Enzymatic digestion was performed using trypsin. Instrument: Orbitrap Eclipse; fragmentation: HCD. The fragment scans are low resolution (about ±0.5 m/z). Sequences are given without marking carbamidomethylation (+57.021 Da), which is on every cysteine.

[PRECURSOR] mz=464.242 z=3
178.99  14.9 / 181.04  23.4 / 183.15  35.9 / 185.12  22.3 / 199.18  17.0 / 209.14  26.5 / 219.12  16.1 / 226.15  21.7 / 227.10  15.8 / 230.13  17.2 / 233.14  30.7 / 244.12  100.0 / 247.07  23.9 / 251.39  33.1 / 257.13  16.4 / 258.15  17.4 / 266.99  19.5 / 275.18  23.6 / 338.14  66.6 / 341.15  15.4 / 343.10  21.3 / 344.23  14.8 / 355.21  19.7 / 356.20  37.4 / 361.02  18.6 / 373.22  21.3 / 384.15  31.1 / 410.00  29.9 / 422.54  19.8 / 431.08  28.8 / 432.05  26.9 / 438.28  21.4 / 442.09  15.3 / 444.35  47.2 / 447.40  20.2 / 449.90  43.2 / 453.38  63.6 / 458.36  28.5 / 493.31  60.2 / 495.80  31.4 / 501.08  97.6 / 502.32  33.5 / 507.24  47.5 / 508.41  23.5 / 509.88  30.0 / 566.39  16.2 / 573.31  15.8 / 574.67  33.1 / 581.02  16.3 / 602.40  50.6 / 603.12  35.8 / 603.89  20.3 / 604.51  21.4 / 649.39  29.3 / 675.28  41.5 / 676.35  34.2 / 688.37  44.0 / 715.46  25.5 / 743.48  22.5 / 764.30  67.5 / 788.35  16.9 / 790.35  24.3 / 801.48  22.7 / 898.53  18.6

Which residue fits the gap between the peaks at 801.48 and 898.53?
Taking the difference yields 97.05, in agreement with proline (P), residue mass 97.05.

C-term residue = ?
Lysine, i.e. K.

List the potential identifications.
1. HAFHPIDSLEPK	99%

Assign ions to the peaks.
244.12 = y2, 373.22 = y3, 573.31 = y5, 688.37 = y6, 801.48 = y7, 898.53 = y8, 449.90 = y8^2, 209.14 = b2, 356.20 = b3, 493.31 = b4, 410.00 = b7^2, 453.38 = b8^2, 574.67 = b10^2, 226.15 = y2-H2O, 355.21 = y3-H2O, 338.14 = b3-H2O, 181.04 = a2, 458.36 = precursor-H2O^3

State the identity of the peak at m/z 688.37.
m/z 688.37 is identified as y6, representing the last 6 residues (DSLEPK), charge 1+.